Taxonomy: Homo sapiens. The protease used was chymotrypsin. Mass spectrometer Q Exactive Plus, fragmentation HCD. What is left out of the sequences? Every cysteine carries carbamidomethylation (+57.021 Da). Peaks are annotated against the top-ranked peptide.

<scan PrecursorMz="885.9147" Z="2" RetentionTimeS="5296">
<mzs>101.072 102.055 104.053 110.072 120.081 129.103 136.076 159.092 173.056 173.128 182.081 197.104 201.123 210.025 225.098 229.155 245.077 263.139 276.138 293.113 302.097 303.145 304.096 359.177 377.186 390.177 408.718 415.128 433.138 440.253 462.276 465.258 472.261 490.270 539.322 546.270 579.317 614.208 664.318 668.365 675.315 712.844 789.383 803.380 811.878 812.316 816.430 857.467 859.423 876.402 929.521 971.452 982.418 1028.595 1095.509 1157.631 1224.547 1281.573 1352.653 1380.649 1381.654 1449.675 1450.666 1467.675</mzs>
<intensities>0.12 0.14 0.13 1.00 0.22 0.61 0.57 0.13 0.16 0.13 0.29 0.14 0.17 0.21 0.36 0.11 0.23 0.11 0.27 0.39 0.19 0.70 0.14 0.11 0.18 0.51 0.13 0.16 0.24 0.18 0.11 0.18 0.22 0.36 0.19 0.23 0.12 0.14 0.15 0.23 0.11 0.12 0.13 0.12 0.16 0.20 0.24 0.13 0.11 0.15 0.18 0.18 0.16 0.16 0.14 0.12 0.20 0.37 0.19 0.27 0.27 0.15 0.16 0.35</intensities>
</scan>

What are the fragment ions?
- Imm-E, 102.055
- Imm-M, 104.053
- Imm-Y, 136.076
- y1, 182.081
- b2, 276.138
- y2-18, 293.113
- int(GDE), 302.097
- int(MGD), 304.096
- b3-18, 359.177
- b3, 377.186
- b8^2+, 408.718
- int(EMGD), 433.138
- int(PGTAL), 440.253
- a4, 462.276
- b9^2+, 465.258
- b4-18, 472.261
- b4, 490.270
- int(PGTALV), 539.322
- b11^2+, 579.317
- y5, 614.208
- b8, 816.430
- b9, 929.521
- b10, 1028.595
- b11, 1157.631
- y12, 1281.573

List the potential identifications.
M(ox)KTIPGTALVEMGDEY, probability 99%
Probable co-eluting peptide: YFDRDDVALEGVSHF (2+), giving y2 303.145, y3 390.177, y5 546.270, y6 675.315, b9 1095.509, b12 1380.649, b13 1467.675